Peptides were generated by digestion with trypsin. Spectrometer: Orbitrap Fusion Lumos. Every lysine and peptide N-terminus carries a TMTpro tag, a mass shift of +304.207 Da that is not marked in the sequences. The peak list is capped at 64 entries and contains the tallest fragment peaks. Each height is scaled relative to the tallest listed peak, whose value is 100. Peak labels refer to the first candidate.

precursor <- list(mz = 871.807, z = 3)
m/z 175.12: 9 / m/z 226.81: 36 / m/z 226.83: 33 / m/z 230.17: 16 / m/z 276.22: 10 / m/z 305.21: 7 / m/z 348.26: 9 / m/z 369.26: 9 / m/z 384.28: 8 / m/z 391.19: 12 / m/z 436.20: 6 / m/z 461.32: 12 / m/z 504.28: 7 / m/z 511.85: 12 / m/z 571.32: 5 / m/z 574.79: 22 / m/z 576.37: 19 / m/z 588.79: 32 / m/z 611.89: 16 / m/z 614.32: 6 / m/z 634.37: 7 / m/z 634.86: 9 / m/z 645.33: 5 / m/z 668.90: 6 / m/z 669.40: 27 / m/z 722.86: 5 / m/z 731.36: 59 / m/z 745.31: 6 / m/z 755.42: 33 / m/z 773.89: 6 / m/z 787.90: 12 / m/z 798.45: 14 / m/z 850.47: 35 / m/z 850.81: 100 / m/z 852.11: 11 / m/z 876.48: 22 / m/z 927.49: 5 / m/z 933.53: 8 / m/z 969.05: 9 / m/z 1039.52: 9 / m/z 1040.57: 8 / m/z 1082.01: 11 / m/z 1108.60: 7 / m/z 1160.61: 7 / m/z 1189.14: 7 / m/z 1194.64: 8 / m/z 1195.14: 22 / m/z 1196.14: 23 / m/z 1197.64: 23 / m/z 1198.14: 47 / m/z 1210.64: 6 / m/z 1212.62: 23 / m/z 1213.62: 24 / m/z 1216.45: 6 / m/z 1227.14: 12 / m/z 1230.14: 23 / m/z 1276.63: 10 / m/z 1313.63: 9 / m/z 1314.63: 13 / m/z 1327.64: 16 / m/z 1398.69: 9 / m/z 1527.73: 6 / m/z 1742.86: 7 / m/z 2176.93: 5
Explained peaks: 850.81 is precursor-CH4SO+++ iso1; 731.36 is y6-H2O+; 850.47 is precursor-CH4SO+++; 755.42 is b9++; 669.40 is b7++; 1213.62 is y11-CH4SO+ iso1; 1212.62 is y11-CH4SO+; 876.48 is b11++; 576.37 is b5++; 1327.64 is y12-CH4SO+; 611.89 is b6++; 798.45 is y7-CH4SO+; 461.32 is b3++; 511.85 is b4++; 1276.63 is y11+; 175.12 is y1+; 369.26 is b1++; 1040.57 is y9-CH4SO+; 305.21 is tag ion; 1527.73 is y14-CH4SO+; 436.20 is y3+; 927.49 is y8-CH4SO+
Possible sequences:
* KALTEAN(deam)GDIELAIENM(ox)R: 0.99
Modified residues: deamidation on N7 and oxidation on M17 | Theoretical neutral mass: 2612.3977 Da | Backbone bonds with an ion: 10 of 17 | Neutral mass: 2612.399 Da